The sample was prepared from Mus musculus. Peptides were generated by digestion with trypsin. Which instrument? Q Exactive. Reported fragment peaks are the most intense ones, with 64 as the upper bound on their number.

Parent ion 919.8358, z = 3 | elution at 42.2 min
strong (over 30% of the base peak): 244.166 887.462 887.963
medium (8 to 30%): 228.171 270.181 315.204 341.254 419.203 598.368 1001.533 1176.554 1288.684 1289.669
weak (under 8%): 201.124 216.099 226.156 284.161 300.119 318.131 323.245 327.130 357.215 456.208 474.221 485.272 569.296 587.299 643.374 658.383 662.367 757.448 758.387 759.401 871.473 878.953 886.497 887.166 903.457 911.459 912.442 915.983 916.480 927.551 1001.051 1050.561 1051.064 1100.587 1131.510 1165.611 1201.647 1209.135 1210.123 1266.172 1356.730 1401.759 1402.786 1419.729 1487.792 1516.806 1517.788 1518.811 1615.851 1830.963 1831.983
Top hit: VKISTEVGITNVDLSTVDKDQSIAPK
Certainty: very strong
Not ruled out: -
Modifications: none
Monoisotopic mass: 2756.4808 Da
Precursor error: +1.7 ppm
Bond coverage: 17 of 25
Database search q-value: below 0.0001
Protein match: Dolichyl-diphosphooligosaccharide--protein glycosyltransferase subunit 2 (Rpn2, Q9DBG6)
Residues the ladder does not order: V1-K2, S4-E6, G8-I9, T10-N11, K19-D20, Q21-S22, P25-K26
Ion assignments: 244.17 y2; 315.20 y3; 643.37 y6; 886.50 y8; 1001.53 y9; 1100.59 y10; 1201.65 y11; 1288.68 y12; 1401.76 y13; 1516.81 y14; 1615.85 y15; 1830.96 y17; 915.98 y17++; 1050.56 y20++; 1209.14 y23++; 228.17 b2; 341.25 b3; 658.38 b6; 757.45 b7; 927.55 b9; 1356.73 b13; 1165.61 b22++; 226.16 y2-H2O; 323.25 b3-H2O; 270.18 int(VGI); 300.12 int(STE-H2O); 318.13 int(STE); 916.48 y17++ isotope; 1051.06 y20++ isotope